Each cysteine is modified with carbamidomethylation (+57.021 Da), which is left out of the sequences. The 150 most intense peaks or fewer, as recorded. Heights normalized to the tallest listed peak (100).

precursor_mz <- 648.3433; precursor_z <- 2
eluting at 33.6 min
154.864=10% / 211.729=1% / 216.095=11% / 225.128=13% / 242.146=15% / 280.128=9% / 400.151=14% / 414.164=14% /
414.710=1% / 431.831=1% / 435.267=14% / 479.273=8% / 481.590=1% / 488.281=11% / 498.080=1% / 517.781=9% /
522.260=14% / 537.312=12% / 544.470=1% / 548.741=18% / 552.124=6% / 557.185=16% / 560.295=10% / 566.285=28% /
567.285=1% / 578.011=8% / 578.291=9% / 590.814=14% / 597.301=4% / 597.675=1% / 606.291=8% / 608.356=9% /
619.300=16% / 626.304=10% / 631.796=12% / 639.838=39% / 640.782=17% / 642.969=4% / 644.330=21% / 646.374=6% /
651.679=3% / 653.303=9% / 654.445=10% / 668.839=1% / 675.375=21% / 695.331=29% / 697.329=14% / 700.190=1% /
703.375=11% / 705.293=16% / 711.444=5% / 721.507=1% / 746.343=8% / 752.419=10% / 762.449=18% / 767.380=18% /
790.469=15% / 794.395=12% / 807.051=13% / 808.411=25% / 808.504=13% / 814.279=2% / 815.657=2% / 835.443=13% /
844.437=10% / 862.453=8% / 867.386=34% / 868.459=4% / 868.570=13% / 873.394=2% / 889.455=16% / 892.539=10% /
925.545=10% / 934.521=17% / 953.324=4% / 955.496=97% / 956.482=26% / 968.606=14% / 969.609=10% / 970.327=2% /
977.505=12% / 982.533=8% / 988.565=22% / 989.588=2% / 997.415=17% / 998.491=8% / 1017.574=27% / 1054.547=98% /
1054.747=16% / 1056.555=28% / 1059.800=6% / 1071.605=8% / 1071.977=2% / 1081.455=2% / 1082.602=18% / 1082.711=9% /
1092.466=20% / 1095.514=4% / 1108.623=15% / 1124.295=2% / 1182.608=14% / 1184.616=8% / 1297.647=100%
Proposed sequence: LQVFLESFANK
ID confidence: 98%
Modified residues: none | Elemental formula: C61H94N14O17 | Calculated monoisotopic mass: 1294.6921 Da | Mass error: -15.5 ppm | Explained intensity: 25% | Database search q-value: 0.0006 | Neutral mass: 1294.672 Da | Residues the ladder does not order: S7-K11
Fragment assignments: 242.15 b2, 488.28 b4, 566.29 y5, 567.29 y5 13C, 639.84 precursor-NH3^2+, 695.33 y6, 808.41 y7, 955.50 y8, 1054.55 y9, 1182.61 y10

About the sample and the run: Sample source (organism): Periconia digitata. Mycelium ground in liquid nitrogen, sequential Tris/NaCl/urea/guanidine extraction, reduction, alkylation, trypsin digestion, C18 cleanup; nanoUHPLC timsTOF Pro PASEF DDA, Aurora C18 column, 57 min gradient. Recorded for this sample: strain: Y3 (CNCM I-4278); material: mycelium. Protein digestion was performed with trypsin. Measurements were performed with timsTOF Pro as the instrument.